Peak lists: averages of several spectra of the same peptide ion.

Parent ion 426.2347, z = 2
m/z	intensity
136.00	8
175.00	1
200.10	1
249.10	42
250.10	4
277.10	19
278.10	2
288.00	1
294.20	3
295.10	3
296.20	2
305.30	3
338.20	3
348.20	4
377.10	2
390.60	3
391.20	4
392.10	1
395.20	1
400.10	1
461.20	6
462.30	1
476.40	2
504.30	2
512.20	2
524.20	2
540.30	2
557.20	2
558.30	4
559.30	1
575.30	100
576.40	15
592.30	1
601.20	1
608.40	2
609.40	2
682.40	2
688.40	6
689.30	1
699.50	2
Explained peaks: 249.10: a(2) | 277.10: b(2) | 348.20: y(3) | 391.20: b(3) | 392.10: b(3) M+1 | 461.20: y(4) | 462.30: y(4) M+1 | 504.30: b(4) | 558.30: y(5)-NH3 | 559.30: y(5)-NH3 M+1 | 575.30: y(5) | 576.40: y(5) M+1
Ranked matches:
1. YLNINSK (confidence 95%)
Formula: C38H62N10O12 | Calculated mass: 850.4549 Da | Matched intensity: 76% | Backbone bonds with an ion: 3 of 6 | Protein match: Uncharacterized protein C4C5.01 (SPAC4C5.01, O14165) | Residues whose order the peaks leave open: Y1-L2, N5-K7

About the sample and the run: Species: Schizosaccharomyces pombe. How were the ions fragmented? By CID. Fragment tolerance: 0.5 m/z.